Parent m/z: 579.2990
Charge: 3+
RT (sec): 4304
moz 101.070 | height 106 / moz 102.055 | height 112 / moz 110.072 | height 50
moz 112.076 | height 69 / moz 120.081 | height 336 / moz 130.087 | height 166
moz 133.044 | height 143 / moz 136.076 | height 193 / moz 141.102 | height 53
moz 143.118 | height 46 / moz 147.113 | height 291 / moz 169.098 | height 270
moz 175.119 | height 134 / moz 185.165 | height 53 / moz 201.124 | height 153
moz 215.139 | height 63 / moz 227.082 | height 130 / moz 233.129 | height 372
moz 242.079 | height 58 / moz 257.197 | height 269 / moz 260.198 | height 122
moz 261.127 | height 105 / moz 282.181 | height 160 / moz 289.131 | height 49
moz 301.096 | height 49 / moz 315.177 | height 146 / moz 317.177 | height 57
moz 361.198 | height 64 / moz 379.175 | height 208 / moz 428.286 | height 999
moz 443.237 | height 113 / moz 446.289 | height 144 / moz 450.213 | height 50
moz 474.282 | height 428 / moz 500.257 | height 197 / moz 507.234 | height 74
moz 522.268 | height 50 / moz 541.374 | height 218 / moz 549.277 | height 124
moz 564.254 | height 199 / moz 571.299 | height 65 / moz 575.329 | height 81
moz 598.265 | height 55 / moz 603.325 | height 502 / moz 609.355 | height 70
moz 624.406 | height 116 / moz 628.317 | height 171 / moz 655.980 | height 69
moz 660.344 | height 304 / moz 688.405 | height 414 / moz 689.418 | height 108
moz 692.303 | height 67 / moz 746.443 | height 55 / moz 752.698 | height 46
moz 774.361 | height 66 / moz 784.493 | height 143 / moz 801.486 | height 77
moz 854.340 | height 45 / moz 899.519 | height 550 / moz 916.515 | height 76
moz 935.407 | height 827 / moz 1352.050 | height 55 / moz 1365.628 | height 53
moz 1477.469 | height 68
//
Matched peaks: 147.113 (y1 +K) | 260.198 (y2 +I) | 428.286 (y4 +PA) | 541.374 (y5 +I) | 688.405 (y6 +M[Oxidation]) | 801.486 (y7 +I) | 916.515 (y8 +D) | 361.198 (b3 +RFG) | 474.282 (b4 +L) | 603.325 (b5 +E) | 660.344 (b6 +G) | 935.407 (b8 +C[Carbamidomethyl]D) | 598.265 (b10++ +IM[Oxidation]) | 130.087 (y1-NH3) | 624.406 (y6-CH4SO) | 446.289 (a4) | 575.329 (a5) | 141.102 (PA-CO internal) | 169.098 (PA internal) | 261.127 (IM[Oxidation] internal) | 282.181 (IPA internal) | 102.055 (imm. E) | 120.081 (imm. F) | 133.044 (imm. C(cam))
Hits: {"RFGLEGC[Carbamidomethyl]DIM[Oxidation]IPAIK": "99%"}
Modified residues: carbamidomethylation on C7 and oxidation on M10; Chemical formula: C76H126N20O22S2; Precursor mass error: -2.6 ppm; Measured neutral mass: 1734.875 Da

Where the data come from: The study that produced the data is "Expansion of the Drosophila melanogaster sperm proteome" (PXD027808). Origin (species): Drosophila melanogaster. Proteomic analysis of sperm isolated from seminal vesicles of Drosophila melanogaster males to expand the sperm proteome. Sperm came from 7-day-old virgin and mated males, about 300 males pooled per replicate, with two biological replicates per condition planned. Protein cleavage by trypsin. Data acquired on Q Exactive.